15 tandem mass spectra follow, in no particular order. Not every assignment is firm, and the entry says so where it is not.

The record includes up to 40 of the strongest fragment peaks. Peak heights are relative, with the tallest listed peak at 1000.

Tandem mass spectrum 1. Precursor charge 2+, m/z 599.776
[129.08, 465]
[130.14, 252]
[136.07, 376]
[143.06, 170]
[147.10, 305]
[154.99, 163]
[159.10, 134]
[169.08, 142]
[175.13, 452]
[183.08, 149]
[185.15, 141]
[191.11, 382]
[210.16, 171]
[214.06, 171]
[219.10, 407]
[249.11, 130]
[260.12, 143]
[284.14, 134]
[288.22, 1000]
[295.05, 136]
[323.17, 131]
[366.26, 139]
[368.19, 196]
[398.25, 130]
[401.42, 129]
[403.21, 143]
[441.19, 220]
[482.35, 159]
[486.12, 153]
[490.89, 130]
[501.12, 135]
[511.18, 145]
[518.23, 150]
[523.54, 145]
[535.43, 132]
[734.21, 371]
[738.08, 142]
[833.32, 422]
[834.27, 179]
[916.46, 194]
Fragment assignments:
m/z 175.13: y1
m/z 288.22: y2
m/z 403.21: y3
m/z 518.23: y4
m/z 734.21: y6
m/z 833.32: y7
m/z 490.89: y8²⁺
m/z 219.10: b2
m/z 366.26: b3
m/z 191.11: a2
m/z 834.27: y7+i
Proposed sequence: AFM(ox)VTDDDIR
Reliability: 99%
Calculated mass: 1197.5336 Da | Neutral mass: 1197.537 Da | Residues the ladder does not order: A1-F2, T5-D6

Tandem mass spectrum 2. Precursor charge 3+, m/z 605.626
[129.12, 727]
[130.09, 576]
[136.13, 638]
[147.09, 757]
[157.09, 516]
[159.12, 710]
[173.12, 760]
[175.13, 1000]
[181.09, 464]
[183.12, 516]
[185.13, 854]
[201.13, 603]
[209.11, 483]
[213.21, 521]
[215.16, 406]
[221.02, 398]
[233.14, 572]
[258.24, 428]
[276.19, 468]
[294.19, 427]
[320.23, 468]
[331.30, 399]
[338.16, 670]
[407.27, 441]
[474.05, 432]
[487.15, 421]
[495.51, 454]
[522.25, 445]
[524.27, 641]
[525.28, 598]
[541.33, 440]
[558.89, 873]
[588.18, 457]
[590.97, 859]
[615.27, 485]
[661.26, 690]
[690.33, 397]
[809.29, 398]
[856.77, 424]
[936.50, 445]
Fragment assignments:
m/z 175.13: y1
m/z 524.27: y4
m/z 661.26: y5
m/z 936.50: y7
m/z 590.97: y9²⁺
m/z 201.13: b2
m/z 338.16: b3
m/z 522.25: b5
m/z 690.33: b12²⁺
m/z 157.09: y1-H2O
m/z 183.12: b2-H2O
m/z 173.12: a2
Proposed sequence: EAHAILPM(ox)QFHSFDR
Reliability: 99%
Calculated mass: 1813.8570 Da | Neutral mass: 1813.856 Da | Residues the ladder does not order: E1-A2, A4-I5, P7-M8, Q9-F10, F13-D14

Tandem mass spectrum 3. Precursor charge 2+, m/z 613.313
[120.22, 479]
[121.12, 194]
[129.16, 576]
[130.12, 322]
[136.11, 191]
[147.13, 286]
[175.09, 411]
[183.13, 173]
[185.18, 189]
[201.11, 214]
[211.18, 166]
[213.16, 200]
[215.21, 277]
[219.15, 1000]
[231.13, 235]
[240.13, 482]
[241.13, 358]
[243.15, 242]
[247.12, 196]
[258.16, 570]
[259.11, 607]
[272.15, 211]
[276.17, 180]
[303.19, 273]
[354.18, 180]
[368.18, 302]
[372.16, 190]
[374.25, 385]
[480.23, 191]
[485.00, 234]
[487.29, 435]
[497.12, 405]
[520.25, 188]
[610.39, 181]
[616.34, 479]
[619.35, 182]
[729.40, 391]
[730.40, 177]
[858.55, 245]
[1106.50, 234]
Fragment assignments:
m/z 175.09: y1
m/z 303.19: y3
m/z 374.25: y4
m/z 487.29: y5
m/z 616.34: y6
m/z 729.40: y7
m/z 858.55: y8
m/z 240.13: b2
m/z 368.18: b3
m/z 497.12: b4
m/z 610.39: b5
m/z 485.00: y9-H2O²⁺
m/z 480.23: b4-NH3
m/z 730.40: y7+i
Proposed sequence: (pyro)-QQQELELAGAR
Reliability: 99%
Calculated mass: 1224.6099 Da | Neutral mass: 1224.611 Da | Residues the ladder does not order: Q1-Q2, G9-A10

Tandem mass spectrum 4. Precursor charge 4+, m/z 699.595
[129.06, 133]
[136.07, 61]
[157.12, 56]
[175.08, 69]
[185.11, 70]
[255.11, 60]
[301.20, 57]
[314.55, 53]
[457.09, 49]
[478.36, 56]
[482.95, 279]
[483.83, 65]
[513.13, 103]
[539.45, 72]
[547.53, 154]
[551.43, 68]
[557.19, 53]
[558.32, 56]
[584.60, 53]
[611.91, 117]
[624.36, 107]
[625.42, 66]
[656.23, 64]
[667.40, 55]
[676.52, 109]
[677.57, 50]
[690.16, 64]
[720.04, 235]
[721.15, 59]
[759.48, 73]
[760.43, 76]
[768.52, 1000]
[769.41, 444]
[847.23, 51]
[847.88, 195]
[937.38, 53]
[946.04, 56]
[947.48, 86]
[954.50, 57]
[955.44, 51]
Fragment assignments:
m/z 175.08: y1
m/z 624.36: y6
m/z 482.95: y9²⁺
m/z 547.53: y10²⁺
m/z 611.91: y11²⁺
m/z 676.52: y12²⁺
m/z 720.04: y13²⁺
m/z 768.52: y14²⁺
m/z 847.88: y16²⁺
m/z 129.06: b2²⁺
m/z 557.19: b4
m/z 656.23: b5
m/z 954.50: b9
m/z 551.43: b10²⁺
m/z 157.12: y1-H2O
m/z 947.48: y9-NH3
m/z 937.38: b9-NH3
m/z 136.07: Y immonium
Proposed sequence: KQHYVLAGGM(ox)GTPSEEEPSRPSPAPR with an M+1 precursor
Reliability: 99%
Calculated mass: 2793.3504 Da | Neutral mass: 2794.351 Da (M+1 peak) | Residues the ladder does not order: K1-Q2, H3-Y4, L6-G9, G11-T12, P18-R20, P21-P25

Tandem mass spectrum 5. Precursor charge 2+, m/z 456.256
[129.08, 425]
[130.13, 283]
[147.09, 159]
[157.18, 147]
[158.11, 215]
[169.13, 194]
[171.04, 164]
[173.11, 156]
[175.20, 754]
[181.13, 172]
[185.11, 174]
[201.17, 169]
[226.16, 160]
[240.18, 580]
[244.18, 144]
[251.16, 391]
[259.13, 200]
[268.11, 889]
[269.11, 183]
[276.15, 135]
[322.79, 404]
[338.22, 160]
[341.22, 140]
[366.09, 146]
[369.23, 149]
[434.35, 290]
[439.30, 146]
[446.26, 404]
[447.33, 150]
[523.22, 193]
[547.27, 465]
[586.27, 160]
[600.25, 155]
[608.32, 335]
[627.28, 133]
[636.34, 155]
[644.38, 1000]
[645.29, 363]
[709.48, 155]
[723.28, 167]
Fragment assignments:
m/z 175.20: y1
m/z 276.15: y2
m/z 446.26: y4
m/z 547.27: y5
m/z 644.38: y6
m/z 322.79: y6²⁺
m/z 268.11: b2
m/z 523.22: b5
m/z 636.34: b6
m/z 157.18: y1-H2O
m/z 158.11: y1-NH3
m/z 259.13: y2-NH3
m/z 627.28: y6-NH3
m/z 251.16: b2-NH3
m/z 240.18: a2
m/z 645.29: y6+i
Proposed sequence: (pyro)-QRPTGLTR
Reliability: 99%
Calculated mass: 910.4985 Da | Neutral mass: 910.497 Da | Residues the ladder does not order: Q1-R2

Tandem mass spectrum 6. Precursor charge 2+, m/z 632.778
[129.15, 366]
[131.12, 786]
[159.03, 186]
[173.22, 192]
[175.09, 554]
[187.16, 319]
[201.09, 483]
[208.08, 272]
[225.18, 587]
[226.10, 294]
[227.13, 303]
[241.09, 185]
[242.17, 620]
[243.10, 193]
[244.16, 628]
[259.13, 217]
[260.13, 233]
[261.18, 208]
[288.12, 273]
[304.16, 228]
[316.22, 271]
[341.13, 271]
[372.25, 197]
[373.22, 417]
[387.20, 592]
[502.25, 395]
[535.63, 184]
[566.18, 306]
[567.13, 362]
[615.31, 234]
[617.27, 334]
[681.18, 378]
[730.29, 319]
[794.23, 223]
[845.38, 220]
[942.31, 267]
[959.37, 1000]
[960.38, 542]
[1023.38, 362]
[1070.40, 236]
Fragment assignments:
m/z 175.09: y1
m/z 304.16: y2
m/z 566.18: y4
m/z 681.18: y5
m/z 341.13: y5²⁺
m/z 794.23: y6
m/z 1023.38: y8
m/z 242.17: b2
m/z 225.18: b2-NH3
Proposed sequence: LQNDLDDM(ox)ER
Reliability: 99%
Calculated mass: 1263.5401 Da | Neutral mass: 1263.541 Da | Residues the ladder does not order: L1-Q2, N3-D4, D7-M8

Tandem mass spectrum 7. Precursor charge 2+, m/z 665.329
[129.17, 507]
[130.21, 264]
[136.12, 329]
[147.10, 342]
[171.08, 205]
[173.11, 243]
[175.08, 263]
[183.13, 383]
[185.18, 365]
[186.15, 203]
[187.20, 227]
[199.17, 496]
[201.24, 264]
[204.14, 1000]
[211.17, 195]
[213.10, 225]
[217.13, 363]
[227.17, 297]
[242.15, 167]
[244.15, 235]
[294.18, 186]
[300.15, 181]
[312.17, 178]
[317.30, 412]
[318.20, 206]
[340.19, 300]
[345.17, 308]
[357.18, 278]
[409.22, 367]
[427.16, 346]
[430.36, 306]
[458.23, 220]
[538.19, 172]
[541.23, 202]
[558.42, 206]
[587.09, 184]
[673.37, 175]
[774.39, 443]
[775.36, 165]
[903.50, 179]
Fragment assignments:
m/z 147.10: y1
m/z 204.14: y2
m/z 317.30: y3
m/z 430.36: y4
m/z 558.42: y5
m/z 673.37: y6
m/z 774.39: y7
m/z 903.50: y8
m/z 227.17: b2
m/z 340.19: b3
m/z 427.16: b4
m/z 129.17: y1-H2O
m/z 187.20: y2-NH3
m/z 300.15: y3-NH3
m/z 409.22: b4-H2O
m/z 538.19: b5-H2O
m/z 199.17: a2
m/z 312.17: a3
m/z 775.36: y7+i
Proposed sequence: (-nh3)-QDLSETDQLLGK
Reliability: 99%
Calculated mass: 1328.6460 Da | Neutral mass: 1328.643 Da | Residues the ladder does not order: Q1-D2

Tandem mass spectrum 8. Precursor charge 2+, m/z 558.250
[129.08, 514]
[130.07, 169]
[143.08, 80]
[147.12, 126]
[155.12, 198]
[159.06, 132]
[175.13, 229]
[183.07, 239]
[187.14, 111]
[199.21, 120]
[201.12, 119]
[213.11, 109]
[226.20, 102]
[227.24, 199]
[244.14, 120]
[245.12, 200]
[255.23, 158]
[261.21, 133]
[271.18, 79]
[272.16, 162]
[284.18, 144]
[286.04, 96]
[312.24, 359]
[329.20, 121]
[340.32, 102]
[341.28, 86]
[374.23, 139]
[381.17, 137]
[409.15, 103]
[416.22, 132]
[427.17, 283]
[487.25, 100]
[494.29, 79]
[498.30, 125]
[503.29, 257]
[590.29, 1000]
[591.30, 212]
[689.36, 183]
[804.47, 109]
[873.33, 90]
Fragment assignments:
m/z 175.13: y1
m/z 272.16: y2
m/z 329.20: y3
m/z 416.22: y4
m/z 503.29: y5
m/z 590.29: y6
m/z 689.36: y7
m/z 804.47: y8
m/z 183.07: b2
m/z 312.24: b3
m/z 427.17: b4
m/z 409.15: b4-H2O
m/z 155.12: a2
m/z 284.18: a3
m/z 591.30: y6+i
Proposed sequence: (-nh3)-QAEDVSSSGPR
Reliability: 99%
Calculated mass: 1114.4891 Da | Neutral mass: 1114.485 Da | Residues the ladder does not order: Q1-A2

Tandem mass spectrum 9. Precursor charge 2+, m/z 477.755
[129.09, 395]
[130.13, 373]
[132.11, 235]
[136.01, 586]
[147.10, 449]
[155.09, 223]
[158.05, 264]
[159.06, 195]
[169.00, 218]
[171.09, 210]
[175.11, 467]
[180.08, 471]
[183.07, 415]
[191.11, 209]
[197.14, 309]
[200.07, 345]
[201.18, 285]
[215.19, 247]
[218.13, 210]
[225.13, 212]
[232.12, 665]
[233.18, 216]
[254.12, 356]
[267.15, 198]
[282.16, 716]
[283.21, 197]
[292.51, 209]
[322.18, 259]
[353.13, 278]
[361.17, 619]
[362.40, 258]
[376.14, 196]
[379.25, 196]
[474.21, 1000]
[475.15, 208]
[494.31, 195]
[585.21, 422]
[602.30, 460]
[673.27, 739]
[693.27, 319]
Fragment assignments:
m/z 175.11: y1
m/z 232.12: y2
m/z 361.17: y3
m/z 474.21: y4
m/z 602.30: y5
m/z 673.27: y6
m/z 183.07: b2
m/z 282.16: b3
m/z 353.13: b4
m/z 158.05: y1-NH3
m/z 215.19: y2-NH3
m/z 155.09: a2
m/z 254.12: a3
m/z 475.15: y4+i
Proposed sequence: (-nh3)-QAVAQLEGR
Reliability: 99%
Calculated mass: 953.4930 Da | Neutral mass: 953.495 Da | Residues the ladder does not order: Q1-A2

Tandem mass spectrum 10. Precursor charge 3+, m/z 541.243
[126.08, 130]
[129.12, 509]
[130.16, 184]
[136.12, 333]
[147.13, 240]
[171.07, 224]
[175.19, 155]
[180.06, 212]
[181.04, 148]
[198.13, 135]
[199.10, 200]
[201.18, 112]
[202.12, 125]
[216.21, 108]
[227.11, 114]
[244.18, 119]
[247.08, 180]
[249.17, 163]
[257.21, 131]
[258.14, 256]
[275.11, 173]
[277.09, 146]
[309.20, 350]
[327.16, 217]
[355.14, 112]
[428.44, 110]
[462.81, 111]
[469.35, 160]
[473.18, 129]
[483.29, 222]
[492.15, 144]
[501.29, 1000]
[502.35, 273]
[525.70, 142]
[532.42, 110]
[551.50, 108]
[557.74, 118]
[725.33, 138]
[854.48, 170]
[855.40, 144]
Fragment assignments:
m/z 147.13: y1
m/z 275.11: y2
m/z 501.29: y4
m/z 725.33: y6
m/z 854.48: y7
m/z 557.74: y9²⁺
m/z 129.12: y1-H2O
m/z 257.21: y2-H2O
m/z 258.14: y2-NH3
m/z 483.29: y4-H2O
m/z 199.10: b2-H2O
m/z 327.16: b3-H2O
m/z 136.12: Y immonium
m/z 502.35: y4+i
Proposed sequence: ESQYLM(ox)ESHPEQK
Reliability: 99%
Calculated mass: 1620.7090 Da | Neutral mass: 1620.707 Da | Residues the ladder does not order: E1-Y4, L5-M6, S8-H9, P10-E11

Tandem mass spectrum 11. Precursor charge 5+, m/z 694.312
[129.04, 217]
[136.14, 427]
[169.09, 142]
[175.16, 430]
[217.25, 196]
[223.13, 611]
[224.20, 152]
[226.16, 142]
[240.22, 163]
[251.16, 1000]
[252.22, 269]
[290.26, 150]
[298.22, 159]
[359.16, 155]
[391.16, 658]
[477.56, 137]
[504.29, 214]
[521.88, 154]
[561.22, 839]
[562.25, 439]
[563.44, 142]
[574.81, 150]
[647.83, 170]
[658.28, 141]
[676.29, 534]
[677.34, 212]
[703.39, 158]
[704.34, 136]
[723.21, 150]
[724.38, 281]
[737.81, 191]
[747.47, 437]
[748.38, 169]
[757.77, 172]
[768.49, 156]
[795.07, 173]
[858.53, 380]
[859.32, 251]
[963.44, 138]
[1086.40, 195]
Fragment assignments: no assignments
Proposed sequence: not identified
Neutral mass: 3466.524 Da

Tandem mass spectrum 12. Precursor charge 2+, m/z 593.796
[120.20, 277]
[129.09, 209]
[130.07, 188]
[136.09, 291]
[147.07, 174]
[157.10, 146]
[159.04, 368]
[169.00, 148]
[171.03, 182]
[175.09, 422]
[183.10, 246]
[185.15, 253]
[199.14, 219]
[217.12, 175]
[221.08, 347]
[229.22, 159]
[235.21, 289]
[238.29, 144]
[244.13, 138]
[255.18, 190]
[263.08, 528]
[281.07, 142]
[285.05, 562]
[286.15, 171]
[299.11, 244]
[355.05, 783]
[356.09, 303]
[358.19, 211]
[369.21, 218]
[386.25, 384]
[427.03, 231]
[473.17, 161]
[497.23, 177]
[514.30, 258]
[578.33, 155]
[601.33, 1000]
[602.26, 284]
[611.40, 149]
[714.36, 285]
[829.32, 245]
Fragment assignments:
m/z 175.09: y1
m/z 386.25: y4
m/z 514.30: y5
m/z 601.33: y6
m/z 714.36: y7
m/z 829.32: y8
m/z 358.19: b3
m/z 473.17: b4
m/z 157.10: y1-H2O
m/z 255.18: y2-NH3
m/z 369.21: y4-NH3
m/z 497.23: y5-NH3
m/z 183.10: a2
m/z 120.20: F immonium
m/z 602.26: y6+i
Proposed sequence: (-nh3)-QVFDLSQGGPR
Reliability: 99%
Calculated mass: 1185.5778 Da | Neutral mass: 1185.577 Da | Residues the ladder does not order: Q1-F3, G8-P10

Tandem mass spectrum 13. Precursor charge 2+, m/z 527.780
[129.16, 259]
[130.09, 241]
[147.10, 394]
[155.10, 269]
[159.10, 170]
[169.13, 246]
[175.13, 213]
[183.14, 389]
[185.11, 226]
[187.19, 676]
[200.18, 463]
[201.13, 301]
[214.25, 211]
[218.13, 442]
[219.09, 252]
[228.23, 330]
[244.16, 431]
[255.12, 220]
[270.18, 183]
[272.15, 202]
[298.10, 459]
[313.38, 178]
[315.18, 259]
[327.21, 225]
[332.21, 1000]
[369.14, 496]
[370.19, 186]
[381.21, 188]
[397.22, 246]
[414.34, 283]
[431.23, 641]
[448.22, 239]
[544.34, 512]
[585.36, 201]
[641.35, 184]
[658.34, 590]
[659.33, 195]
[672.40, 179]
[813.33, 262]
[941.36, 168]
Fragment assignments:
m/z 147.10: y1
m/z 218.13: y2
m/z 332.21: y3
m/z 431.23: y4
m/z 544.34: y5
m/z 658.34: y6
m/z 183.14: b2
m/z 298.10: b3
m/z 397.22: b4
m/z 129.16: y1-H2O
m/z 200.18: y2-H2O
m/z 315.18: y3-NH3
m/z 641.35: y6-NH3
m/z 155.10: a2
m/z 270.18: a3
m/z 369.14: a4
m/z 659.33: y6+i
Proposed sequence: (-nh3)-QADVNLVNAK
Reliability: 99%
Calculated mass: 1053.5455 Da | Neutral mass: 1053.545 Da | Residues the ladder does not order: Q1-A2

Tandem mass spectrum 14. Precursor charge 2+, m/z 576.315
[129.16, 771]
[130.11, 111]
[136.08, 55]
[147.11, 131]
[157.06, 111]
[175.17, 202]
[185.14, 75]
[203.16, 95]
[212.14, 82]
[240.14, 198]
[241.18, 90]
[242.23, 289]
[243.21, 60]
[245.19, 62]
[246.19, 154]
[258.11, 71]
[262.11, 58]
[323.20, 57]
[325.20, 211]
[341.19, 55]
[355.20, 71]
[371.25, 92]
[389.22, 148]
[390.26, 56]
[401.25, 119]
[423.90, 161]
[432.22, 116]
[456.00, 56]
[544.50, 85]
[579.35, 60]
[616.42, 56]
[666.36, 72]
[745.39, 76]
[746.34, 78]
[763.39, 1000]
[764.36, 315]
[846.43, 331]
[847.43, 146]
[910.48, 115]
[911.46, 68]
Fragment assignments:
m/z 175.17: y1
m/z 262.11: y2
m/z 432.22: y4
m/z 579.35: y5
m/z 666.36: y6
m/z 763.39: y7
m/z 910.48: y8
m/z 456.00: y8²⁺
m/z 242.23: b2
m/z 389.22: b3
m/z 157.06: y1-H2O
m/z 245.19: y2-NH3
m/z 745.39: y7-H2O
m/z 746.34: y7-NH3
m/z 371.25: b3-H2O
m/z 390.26: b3+i
m/z 764.36: y7+i
m/z 911.46: y8+i
Proposed sequence: LKM(ox)PSFGLSR
Reliability: 99%
Calculated mass: 1150.6169 Da | Neutral mass: 1150.615 Da | Residues the ladder does not order: L1-K2, G7-L8

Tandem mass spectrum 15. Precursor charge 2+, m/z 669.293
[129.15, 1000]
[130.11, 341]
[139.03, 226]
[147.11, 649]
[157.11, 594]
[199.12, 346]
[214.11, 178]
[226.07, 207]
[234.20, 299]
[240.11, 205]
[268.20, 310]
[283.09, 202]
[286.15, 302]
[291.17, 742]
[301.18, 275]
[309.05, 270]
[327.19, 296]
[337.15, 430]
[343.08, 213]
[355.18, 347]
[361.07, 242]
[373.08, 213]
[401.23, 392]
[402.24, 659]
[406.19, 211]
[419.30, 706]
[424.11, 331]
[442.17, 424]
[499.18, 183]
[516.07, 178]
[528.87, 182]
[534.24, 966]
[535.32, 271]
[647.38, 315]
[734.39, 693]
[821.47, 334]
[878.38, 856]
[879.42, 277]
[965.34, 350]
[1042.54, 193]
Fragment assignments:
m/z 147.11: y1
m/z 234.20: y2
m/z 291.17: y3
m/z 419.30: y4
m/z 534.24: y5
m/z 647.38: y6
m/z 734.39: y7
m/z 821.47: y8
m/z 878.38: y9
m/z 965.34: y10
m/z 199.12: b2
m/z 286.15: b3
m/z 373.08: b4
m/z 129.15: y1-H2O
m/z 268.20: b3-H2O
m/z 355.18: b4-H2O
m/z 442.17: b5-H2O
m/z 499.18: b6-H2O
m/z 402.24: y4-NH3 or y8-H2O²⁺
m/z 535.32: y5+i
m/z 879.42: y9+i
Proposed sequence: (-nh3)-QSSSSGSSIDQGSK
Reliability: 99%
Calculated mass: 1336.5743 Da | Neutral mass: 1336.571 Da | Residues the ladder does not order: Q1-S2

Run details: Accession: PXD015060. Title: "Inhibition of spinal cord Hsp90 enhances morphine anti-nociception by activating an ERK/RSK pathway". The sample is from Mus musculus. The measurements were made on Orbitrap Fusion Lumos. Fragment masses are of low resolution, good to about 0.5 m/z.